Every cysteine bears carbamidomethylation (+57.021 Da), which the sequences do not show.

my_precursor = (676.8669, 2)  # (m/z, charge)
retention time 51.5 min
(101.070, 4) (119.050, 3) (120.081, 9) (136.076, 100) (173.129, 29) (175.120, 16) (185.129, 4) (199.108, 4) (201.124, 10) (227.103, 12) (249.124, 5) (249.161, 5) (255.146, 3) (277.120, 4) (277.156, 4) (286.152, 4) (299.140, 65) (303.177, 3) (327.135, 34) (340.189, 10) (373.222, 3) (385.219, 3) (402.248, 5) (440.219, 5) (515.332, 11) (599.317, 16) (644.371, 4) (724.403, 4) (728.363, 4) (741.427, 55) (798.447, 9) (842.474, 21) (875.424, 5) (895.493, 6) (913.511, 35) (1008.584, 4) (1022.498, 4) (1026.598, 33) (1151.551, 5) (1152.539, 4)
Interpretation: YYLATPEIVQR
Confidence: secure, 99%
Other contenders: none in contention
Chemical formula: C63H97N15O18 | Calculated mass: 1351.7136 Da | Mass error: +4.2 ppm | Intensity explained: 79% | Bond coverage: 9 of 10 | Measured neutral mass: 1351.719 Da | Order not shown by the fragments: none
Peaks accounted for: Imm-Q = 101.07, Imm-Y = 136.08, y1 = 175.12, internal-LA = 185.13, internal-TP = 199.11, internal-PE = 227.10, internal-YL-CO = 249.16, internal-YL = 277.16, y2-NH3 = 286.15, a2 = 299.14, y2 = 303.18, b2 = 327.14, internal-PEI = 340.19, y3-NH3 = 385.22, y3 = 402.25, b3 = 440.22, y4 = 515.33, y5 = 644.37, y6-NH3 = 724.40, y6 = 741.43, y7 = 842.47, y8 = 913.51, y9-H2O = 1008.58, y9 = 1026.60
Likely interfering peptide: TVEFFEPETPR (2+, m/z 676.33): b2 = 201.12, y3 = 373.22, y5 = 599.32, y6 = 728.36, y7 = 875.42, y8 = 1022.50

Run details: Sample conditions: organism: Treponema sp. T19; material: cell pellet. Digestion protease: trypsin. MS instrument: Q Exactive.